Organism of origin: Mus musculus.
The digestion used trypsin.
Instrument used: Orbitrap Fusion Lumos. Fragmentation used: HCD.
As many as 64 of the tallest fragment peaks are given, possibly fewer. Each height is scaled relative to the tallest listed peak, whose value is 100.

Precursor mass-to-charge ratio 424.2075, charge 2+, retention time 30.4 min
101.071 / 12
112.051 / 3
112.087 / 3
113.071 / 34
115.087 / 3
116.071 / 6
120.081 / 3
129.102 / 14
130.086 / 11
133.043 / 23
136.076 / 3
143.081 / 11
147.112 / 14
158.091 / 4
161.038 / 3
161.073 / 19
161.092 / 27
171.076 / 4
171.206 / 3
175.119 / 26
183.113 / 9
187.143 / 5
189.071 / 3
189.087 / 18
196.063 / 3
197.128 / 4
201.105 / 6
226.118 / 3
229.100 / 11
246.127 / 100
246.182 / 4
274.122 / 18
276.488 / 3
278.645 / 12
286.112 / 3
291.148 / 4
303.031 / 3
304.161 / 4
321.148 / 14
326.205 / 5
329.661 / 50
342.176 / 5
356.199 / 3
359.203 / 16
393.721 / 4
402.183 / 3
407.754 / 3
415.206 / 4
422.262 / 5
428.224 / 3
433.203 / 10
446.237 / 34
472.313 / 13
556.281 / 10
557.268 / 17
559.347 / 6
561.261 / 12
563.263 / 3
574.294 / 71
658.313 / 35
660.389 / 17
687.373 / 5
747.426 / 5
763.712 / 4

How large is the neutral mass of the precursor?
846.400 Da, found by subtracting 1.00728 from the m/z and multiplying the difference by 2.

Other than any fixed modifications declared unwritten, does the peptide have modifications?
Yes. Mods: carbamidomethylation on C1.

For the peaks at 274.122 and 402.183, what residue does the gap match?
The interval measures 128.061 and matches glutamine (Q), residue mass 128.059.

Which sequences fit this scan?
{"C[Carbamidomethyl]LQSPSR": "very high, 99%"}

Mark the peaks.
101.071 = Imm-Q, 112.087 = Imm-R-NH3, 133.043 = a1, 158.091 = y1-NH3, 175.119 = y1, 246.127 = a2, 274.122 = b2, 278.645 = y5-H2O^2, 342.176 = y3-NH3, 359.203 = y3, 402.183 = b3, 415.206 = precursor-H2O^2, 428.224 = y4-H2O, 446.237 = y4, 556.281 = y5-H2O, 557.268 = y5-NH3, 574.294 = y5, 687.373 = y6

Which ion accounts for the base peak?
For m/z 246.127, the assignment is a2: the first 2 residues (CL), charge 1+, minus CO.

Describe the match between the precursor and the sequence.
From the calculated m/z, 424.2082, an error of -1.6 ppm follows.

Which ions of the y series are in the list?
y1, y3, y4, y5 and y6.